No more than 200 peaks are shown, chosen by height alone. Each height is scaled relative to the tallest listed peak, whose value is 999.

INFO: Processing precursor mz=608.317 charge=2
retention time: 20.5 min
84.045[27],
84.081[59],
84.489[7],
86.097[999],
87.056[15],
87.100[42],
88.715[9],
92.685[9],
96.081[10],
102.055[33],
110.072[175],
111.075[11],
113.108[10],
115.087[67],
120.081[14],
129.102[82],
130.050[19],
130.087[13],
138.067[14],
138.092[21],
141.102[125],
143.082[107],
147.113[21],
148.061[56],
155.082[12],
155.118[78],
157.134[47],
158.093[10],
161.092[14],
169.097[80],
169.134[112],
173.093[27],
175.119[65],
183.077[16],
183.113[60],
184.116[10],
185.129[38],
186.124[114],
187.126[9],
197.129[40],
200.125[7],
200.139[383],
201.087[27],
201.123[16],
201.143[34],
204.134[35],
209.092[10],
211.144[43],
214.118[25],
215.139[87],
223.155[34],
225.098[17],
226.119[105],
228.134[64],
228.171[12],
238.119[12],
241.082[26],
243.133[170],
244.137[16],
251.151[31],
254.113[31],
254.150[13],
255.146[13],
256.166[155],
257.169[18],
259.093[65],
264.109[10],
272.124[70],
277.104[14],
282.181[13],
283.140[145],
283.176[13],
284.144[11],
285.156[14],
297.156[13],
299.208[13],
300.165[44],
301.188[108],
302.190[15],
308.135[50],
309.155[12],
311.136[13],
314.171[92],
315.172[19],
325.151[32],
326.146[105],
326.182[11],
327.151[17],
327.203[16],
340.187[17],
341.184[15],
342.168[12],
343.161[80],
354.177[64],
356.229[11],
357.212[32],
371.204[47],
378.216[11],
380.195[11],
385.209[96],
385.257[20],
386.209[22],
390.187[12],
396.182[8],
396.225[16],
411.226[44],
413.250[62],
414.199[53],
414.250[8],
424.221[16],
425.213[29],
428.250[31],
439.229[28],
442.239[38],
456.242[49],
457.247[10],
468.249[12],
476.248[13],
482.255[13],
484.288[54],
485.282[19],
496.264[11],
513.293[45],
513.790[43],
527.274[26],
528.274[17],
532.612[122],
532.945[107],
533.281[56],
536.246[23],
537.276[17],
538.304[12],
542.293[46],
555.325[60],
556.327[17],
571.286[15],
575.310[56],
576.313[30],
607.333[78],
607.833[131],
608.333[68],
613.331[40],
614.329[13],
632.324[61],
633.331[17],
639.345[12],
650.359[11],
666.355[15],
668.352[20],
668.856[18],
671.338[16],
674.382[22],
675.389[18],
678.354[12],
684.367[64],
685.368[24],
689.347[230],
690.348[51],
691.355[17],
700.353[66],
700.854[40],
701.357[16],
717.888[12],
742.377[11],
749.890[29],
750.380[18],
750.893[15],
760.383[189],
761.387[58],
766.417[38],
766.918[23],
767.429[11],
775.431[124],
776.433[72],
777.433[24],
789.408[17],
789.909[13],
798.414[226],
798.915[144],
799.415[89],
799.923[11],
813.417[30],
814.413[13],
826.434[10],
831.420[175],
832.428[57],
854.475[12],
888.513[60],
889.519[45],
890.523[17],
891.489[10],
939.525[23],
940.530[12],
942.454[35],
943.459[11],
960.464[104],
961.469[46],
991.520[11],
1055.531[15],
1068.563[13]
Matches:
1. AAIEAAGGK(+57.02)IEE | 70%
2. none of these | 30%
Neutral mass: 1214.619 Da
What each peak is: 84.045 E-H2O immonium | 86.097 L/I immonium | 87.100 L/I immonium M+1 | 102.055 E immonium | 115.087 a_2 | 130.050 y_1-H2O | 143.082 b_2 | 148.061 y_1 | 228.171 a_3 | 254.113 internal EAA-H2O | 256.166 b_3 | 257.169 b_3 M+1 | 259.093 y_2-H2O | 272.124 internal EAA | 277.104 y_2 | 300.165 internal GGK(+57.02) | 314.171 internal AIE | 315.172 internal AIE M+1 | 356.229 internal GK(+57.02)I | 357.212 a_4 | 371.204 internal AGGK(+57.02) | 385.209 b_4 | 386.209 b_4 M+1 | 390.187 y_3 | 413.250 internal GGK(+57.02)I | 414.250 internal GGK(+57.02)I M+1 | 428.250 a_5 | 456.242 b_5 | 457.247 b_5 M+1 | 537.276 y_10 2+ | 632.324 y_5 | 633.331 y_5 M+1 | 671.338 y_6-H2O | 689.347 y_6 | 690.348 y_6 M+1 | 691.355 y_6 M+2 | 742.377 y_7-H2O | 760.383 y_7 | 761.387 y_7 M+1 | 813.417 y_8-H2O | 814.413 y_8-H2O M+1 | 826.434 b_9 | 831.420 y_8 | 832.428 y_8 M+1 | 939.525 b_10 | 940.530 b_10 M+1 | 942.454 y_9-H2O | 943.459 y_9-H2O M+1 | 960.464 y_9 | 961.469 y_9 M+1 | 1055.531 y_10-H2O | 1068.563 b_11

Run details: The proteins were cleaved with trypsin. Fragmentation by HCD.